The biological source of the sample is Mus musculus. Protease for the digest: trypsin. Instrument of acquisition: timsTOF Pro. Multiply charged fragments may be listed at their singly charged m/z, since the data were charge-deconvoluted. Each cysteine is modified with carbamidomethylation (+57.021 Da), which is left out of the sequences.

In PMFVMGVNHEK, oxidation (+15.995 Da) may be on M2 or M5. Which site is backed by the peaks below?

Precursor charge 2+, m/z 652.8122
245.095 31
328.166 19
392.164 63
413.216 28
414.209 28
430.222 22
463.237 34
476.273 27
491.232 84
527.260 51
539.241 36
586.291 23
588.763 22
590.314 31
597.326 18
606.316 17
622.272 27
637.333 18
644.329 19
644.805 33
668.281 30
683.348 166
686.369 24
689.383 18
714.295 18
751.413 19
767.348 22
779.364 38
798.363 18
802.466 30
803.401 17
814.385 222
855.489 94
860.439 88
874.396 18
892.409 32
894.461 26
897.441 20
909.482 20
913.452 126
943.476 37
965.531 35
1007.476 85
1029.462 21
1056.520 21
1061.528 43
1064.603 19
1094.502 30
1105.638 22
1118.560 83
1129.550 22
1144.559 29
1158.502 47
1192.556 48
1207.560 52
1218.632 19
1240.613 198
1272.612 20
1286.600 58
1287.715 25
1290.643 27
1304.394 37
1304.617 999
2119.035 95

The modification resides on M2; written in full, PM[Oxidation]FVMGVNHEK. The modification must be on M2, not on M5, to fit b4 at 491.232, y7 at 814.385 and y8 at 913.452.

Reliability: 0.99
Matched peaks:
ion	m/z
y3	413.216
y4	527.260
y6	683.348
y7	814.385
y8	913.452
y10	1207.560
b2	245.095
b3	392.164
b4	491.232
b5	622.272
b8	892.409
b9	1029.462
b10	1158.502
b3-64	328.166
b8-18	874.396
b10-64	1094.502
a4	463.237
prec	1304.617